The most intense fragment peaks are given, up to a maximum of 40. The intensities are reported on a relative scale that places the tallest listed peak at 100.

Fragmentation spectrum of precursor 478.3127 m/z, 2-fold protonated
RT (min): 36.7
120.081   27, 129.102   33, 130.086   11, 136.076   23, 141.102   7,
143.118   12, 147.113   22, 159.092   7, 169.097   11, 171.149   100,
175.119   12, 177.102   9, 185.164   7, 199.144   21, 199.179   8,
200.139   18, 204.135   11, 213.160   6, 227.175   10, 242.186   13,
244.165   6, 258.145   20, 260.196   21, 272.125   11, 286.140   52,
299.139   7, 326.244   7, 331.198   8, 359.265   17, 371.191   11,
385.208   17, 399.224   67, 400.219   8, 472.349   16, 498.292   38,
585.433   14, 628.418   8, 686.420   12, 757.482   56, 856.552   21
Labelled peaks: 129.10 = y1-H2O | 130.09 = y1-NH3 | 147.11 = y1 | 171.15 = a2 | 199.14 = b2 | 242.19 = y2-H2O | 260.20 = y2 | 326.24 = LLV internal | 359.27 = y3 | 371.19 = b3 | 385.21 = VD(+57.02)L internal | 399.22 = D(+57.02)LL internal | 472.35 = y4 | 498.29 = VD(+57.02)LL internal | 585.43 = y5 | 757.48 = y6 | 856.55 = y7
Likeliest peptide: VVD(+57.02)LLVIK
Estimated confidence: probable, 90%
Chemical formula: C45H82N10O12
Intensity explained: 62%
From protein: NADH dehydrogenase [ubiquinone] 1 alpha subcomplex subunit 6 (NDUFA6, A0A9L0T724)
Precursor neutral mass: 954.611 Da
Order not shown by the fragments: none

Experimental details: The sample was sourced from Equus caballus. Conditions of this sample: material: embryo (conceptus). Digested with trypsin. Which instrument and fragmentation? Q Exactive HF and HCD.